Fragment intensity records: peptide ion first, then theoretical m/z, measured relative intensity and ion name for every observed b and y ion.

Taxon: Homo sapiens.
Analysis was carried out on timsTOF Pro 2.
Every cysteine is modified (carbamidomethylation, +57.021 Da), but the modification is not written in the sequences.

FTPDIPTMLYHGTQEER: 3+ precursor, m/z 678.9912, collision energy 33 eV
249.123	68	b2
433.204	64	y3
461.203	65	b4
566.773	69	y9^2+
632.293	31	y10^2+
662.310	76	y5
682.817	53	y11^2+
687.332	46	b12^2+
719.332	54	y6
731.343	100	y12^2+
787.885	51	y13^2+
845.399	65	y14^2+
856.391	62	y7
893.925	46	y15^2+
1019.454	64	y8
1132.538	36	y9

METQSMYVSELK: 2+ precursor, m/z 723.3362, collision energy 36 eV
260.197	43	y2
261.090	62	b2
362.138	14	b3
476.271	53	y4
575.340	72	y5
577.229	26	b5
708.269	35	b6
738.403	16	y6
869.444	74	y7
956.476	100	y8
1084.534	39	y9
1185.582	32	y10
1314.625	21	y11

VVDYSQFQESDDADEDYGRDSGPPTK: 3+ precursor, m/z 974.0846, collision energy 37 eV
314.171	61	b3
442.266	61	y4
477.234	82	b4
539.270	81	y10^2+
564.266	18	b5
586.320	61	y6
596.783	87	y11^2+
661.305	66	y12^2+
692.325	73	b6
701.346	67	y7
718.818	93	y13^2+
811.850	99	y15^2+
839.393	81	b7
869.364	98	y16^2+
912.880	65	y17^2+
967.452	30	b8
977.401	100	y18^2+
1041.430	81	y19^2+
1096.495	20	b9
1114.964	70	y20^2+
1178.994	75	y21^2+
1222.510	68	y22^2+
1304.041	54	y23^2+
1361.555	52	y24^2+

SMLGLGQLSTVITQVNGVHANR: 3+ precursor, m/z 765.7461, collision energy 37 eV
219.080	50	b2
389.185	31	b4
497.258	41	y4
502.269	71	b5
548.286	50	y10^2+
604.828	61	y11^2+
653.348	42	y6
654.363	36	y12^2+
687.349	15	b7
704.886	100	y13^2+
748.402	55	y14^2+
767.391	35	y7
800.433	21	b8
804.944	37	y15^2+
866.459	34	y8
868.974	30	y16^2+
897.484	36	y17^2+
954.026	6	y18^2+
982.537	60	y19^2+
994.518	17	y9
1004.038	61	b20^2+
1039.079	35	y20^2+
1095.565	28	y10
1200.666	41	b12
1208.649	50	y11
1307.718	24	y12
1495.798	24	y14

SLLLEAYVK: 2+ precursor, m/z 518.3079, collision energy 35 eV
246.181	7	y2
314.207	75	b3
409.245	100	y3
480.282	50	y4
609.324	77	y5
722.408	41	y6
835.492	44	y7

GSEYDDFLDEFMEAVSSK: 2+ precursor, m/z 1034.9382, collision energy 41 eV
321.177	88	y3
420.245	81	y4
437.167	99	b4
491.282	75	y5
552.194	44	b5
620.325	95	y6
667.221	100	b6
751.365	32	y7
814.289	65	b7
898.434	45	y8
927.373	57	b8
1027.476	11	y9
1042.400	24	b9
1142.503	55	y10
1171.443	64	b10
1255.588	25	y11
1318.511	26	b11
1402.656	25	y12
1649.631	70	b14

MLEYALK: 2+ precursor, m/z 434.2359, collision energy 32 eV
260.197	100	y2
331.234	88	y3
494.297	75	y4
623.340	89	y5
736.424	95	y6

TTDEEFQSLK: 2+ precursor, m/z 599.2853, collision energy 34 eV
347.229	67	y3
475.287	16	y4
622.356	54	y5
723.283	54	b6
880.441	100	y7
995.468	13	y8
1096.516	55	y9

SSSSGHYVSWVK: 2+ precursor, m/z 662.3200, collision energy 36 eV
246.181	62	y2
262.103	39	b3
349.135	53	b4
432.261	68	y3
519.293	49	y4
543.216	59	b6
618.361	100	y5
706.279	56	b7
781.424	55	y6
805.348	56	b8
892.380	49	b9
918.483	12	y7
975.505	57	y8
1062.537	52	y9
1078.459	56	b10
1149.569	27	y10
1177.527	47	b11

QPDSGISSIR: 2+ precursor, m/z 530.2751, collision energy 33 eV
375.235	45	y3
462.267	100	y4
575.351	30	y5
632.373	28	y6
719.405	48	y7
834.432	59	y8
885.431	30	b9
931.484	39	y9

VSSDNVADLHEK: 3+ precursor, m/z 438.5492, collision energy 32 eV
276.155	41	y2
413.214	100	y3
503.210	42	b5
526.298	50	y4
641.325	14	y5
712.362	65	y6
811.431	33	y7
1040.501	42	y9